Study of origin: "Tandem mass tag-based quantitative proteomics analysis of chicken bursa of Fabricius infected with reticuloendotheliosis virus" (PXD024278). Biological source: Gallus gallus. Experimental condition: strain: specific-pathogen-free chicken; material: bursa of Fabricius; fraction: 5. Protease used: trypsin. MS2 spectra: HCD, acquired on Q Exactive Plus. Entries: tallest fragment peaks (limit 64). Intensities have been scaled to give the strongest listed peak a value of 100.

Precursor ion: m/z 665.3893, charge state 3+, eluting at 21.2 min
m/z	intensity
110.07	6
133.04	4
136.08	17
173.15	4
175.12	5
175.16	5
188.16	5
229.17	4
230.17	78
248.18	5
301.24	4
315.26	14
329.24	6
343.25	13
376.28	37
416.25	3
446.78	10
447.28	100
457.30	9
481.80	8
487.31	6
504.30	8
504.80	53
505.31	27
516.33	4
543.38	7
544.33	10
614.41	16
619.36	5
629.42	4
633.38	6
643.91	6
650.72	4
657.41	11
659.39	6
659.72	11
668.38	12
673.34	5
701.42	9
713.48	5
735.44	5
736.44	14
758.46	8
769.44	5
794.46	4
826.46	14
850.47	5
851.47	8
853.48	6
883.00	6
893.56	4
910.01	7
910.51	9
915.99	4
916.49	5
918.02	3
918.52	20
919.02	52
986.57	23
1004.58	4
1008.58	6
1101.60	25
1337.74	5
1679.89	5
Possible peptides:
#1 [TMT6plex]-INSITLDN[Deamidated]C[Carbamidomethyl]K[TMT6plex]K[TMT6plex], probability 0.75
#2 [TMT6plex]-INSITIDN[Deamidated]C[Carbamidomethyl]K[TMT6plex]K[TMT6plex], probability 0.20
These differ only by I and L, which have the same mass.
Explained peaks (first sequence):
| m/z | ion |
|---|---|
| 376.28 | y1 |
| 893.56 | y3 |
| 447.28 | y3++ |
| 1008.58 | y4 |
| 504.80 | y4++ |
| 1337.74 | y7 |
| 769.44 | y9++ |
| 826.46 | y10++ |
| 343.25 | b1 |
| 457.30 | b2 |
| 544.33 | b3 |
| 657.41 | b4 |
| 758.46 | b5 |
| 986.57 | b7 |
| 1101.60 | b8 |
| 315.26 | a1 |
| 516.33 | a3 |
| 629.42 | a4 |
| 659.39 | precursor-H2O+++ |
| 659.72 | precursor-NH3+++ |
| 133.04 | C(cam) immonium |
| 230.17 | cleaved tag |